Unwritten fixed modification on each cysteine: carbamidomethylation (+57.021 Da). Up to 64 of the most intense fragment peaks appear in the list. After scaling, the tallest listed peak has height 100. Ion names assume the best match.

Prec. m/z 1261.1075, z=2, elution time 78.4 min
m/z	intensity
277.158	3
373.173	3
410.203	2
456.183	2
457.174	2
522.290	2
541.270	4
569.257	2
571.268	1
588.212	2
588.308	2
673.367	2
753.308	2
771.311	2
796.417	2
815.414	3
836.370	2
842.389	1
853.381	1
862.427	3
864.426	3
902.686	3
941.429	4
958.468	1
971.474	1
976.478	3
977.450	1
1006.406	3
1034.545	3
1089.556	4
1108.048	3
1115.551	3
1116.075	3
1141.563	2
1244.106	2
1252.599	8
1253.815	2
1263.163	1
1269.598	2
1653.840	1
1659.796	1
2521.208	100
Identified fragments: y2-17 = 277.158, b3 = 456.183, y4 = 522.290, b4 = 569.257, b6-18 = 753.308, b6 = 771.311, y8 = 862.427, b8 = 941.429, y9-18 = 958.468, y9 = 976.478, y10 = 1089.556, y11 = 1252.599, b11 = 1269.598, b14 = 1659.796, prec = 2521.208
Peptide candidates:
1. EYYLN(+0.98)SVANTIYLNPAGDLDFK	fairly confident, 85%
Modified residues: deamidation on N5; Formula: C116H169N25O38; Mass error: -2.2 ppm; Share of listed intensity explained: 70%; Stretches of unproven order: E1-Y3, N5-S6, V7-A8, N9-I11, P15-D18, L19-K22

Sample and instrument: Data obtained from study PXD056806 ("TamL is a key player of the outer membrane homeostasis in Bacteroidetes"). Taxon: Flavobacterium johnsoniae. Recorded for this sample: medium: CYE medium. Proteolysis: trypsin. For these measurements the instrument was timsTOF Pro.